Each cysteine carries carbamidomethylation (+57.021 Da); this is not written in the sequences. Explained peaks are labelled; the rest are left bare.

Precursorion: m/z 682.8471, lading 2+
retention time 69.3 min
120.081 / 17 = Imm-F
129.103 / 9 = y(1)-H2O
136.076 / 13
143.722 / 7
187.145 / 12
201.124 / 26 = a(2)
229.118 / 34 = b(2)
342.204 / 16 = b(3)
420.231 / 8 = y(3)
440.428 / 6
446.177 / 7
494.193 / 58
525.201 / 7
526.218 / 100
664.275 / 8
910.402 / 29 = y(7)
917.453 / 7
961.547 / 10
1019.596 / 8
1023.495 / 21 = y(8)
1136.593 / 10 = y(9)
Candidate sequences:
1. DLLINDNFCLK, 90%
Formula: C60H97N15O19S; Calculated mass: 1363.6806 Da; Mass error: -0.7 ppm; Bond coverage: 4 of 10; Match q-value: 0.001; From protein: DNA, SC020 (AO090020000503, Q2U441); Residues: 12-22; Residues whose order the peaks leave open: D1-L2, N5-F8, C9-K11

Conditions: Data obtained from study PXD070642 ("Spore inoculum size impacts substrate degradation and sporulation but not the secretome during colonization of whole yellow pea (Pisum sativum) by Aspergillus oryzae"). Organisms in this study: Lathyrus oleraceus and Aspergillus oryzae RIB40. Sample conditions: material: aqueous extract of colonized pea; time: 7 days; medium: whole yellow pea (solid-state fermentation). The digest was prepared with trypsin. The experiment used Orbitrap Exploris 480 as its mass spectrometer.